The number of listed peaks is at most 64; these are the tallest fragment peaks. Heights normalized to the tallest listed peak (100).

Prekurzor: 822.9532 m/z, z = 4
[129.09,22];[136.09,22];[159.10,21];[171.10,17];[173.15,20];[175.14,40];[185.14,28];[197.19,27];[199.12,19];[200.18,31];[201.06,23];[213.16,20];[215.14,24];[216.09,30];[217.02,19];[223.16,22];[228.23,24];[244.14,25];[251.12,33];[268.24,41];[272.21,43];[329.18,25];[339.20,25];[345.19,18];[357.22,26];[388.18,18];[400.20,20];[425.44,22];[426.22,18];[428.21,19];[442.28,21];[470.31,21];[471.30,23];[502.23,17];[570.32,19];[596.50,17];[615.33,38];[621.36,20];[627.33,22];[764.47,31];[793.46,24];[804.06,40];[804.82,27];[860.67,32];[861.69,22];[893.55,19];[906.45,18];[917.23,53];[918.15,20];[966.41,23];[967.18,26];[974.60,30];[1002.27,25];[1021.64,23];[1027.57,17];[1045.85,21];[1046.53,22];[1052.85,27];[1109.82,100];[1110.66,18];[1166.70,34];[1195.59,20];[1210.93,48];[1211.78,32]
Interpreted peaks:
175.14  y1
272.21  y2
400.20  y3
627.33  y5
764.47  y6
893.55  y7
1021.64  y8
596.50  y10++
804.06  y14++
860.67  y15++
917.23  y16++
1045.85  y19++
1109.82  y21++
1210.93  y23++
215.14  b2
357.22  b4
470.31  b5
197.19  b2-H2O
268.24  b3-H2O
339.20  b4-H2O
442.28  a5
1002.27  y18++ or y29+++
Proposed peptide: LTAALASQISDGASAVLLASEQAVKEHNLKPR
Confidence in the match: firm, 99%
Calculated monoisotopic mass: 3287.7838 Da
Explained intensity: 43%
Cleavages seen: 17 of 31
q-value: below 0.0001
Measured neutral mass: 3287.784 Da

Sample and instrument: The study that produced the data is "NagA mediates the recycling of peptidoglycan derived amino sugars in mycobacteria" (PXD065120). Organism of origin: Mycolicibacterium smegmatis. Sample details: material: whole cells; medium: Middlebrook 7H9; time: mid-exponential phase (OD600 0.8); genotype: wild type. Cleavage enzyme: trypsin. The instrument in this experiment was Orbitrap Fusion. Low-resolution MS/MS; allow 0.5 m/z on fragment masses.